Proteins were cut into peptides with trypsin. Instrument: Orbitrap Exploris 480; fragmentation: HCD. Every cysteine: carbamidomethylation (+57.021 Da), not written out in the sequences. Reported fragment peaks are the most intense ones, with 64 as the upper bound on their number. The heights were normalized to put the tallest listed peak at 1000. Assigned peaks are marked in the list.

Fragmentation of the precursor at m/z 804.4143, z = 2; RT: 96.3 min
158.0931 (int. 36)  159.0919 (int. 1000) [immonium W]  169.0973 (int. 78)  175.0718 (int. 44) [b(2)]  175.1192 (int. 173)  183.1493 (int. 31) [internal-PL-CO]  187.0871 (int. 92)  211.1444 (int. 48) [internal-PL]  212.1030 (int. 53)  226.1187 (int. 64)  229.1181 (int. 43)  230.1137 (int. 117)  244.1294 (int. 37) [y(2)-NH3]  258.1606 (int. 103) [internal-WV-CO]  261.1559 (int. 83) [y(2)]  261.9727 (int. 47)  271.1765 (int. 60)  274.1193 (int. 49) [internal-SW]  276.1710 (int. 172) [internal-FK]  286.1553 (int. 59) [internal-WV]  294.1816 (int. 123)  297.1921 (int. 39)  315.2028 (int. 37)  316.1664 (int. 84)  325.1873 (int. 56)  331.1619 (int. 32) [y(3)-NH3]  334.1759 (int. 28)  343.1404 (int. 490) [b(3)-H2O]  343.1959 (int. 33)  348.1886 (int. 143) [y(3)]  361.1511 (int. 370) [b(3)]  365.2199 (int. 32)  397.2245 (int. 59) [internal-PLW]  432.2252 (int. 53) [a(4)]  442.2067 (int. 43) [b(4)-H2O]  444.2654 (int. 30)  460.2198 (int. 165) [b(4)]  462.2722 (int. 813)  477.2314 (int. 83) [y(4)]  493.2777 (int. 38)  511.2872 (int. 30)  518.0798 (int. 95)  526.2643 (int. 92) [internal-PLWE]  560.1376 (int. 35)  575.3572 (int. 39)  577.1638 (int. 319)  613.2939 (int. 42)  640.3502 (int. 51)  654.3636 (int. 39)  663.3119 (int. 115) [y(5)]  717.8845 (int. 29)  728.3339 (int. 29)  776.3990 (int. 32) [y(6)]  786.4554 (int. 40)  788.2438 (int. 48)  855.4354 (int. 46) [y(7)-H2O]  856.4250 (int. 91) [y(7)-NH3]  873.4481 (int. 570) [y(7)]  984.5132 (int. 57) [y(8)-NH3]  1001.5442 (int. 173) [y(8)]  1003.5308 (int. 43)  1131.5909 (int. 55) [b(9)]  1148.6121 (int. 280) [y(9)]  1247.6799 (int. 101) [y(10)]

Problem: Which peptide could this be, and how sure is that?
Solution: SSWVFKPLWESNK
Confidence: high

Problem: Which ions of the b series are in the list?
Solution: b2, b3, b4 and b9.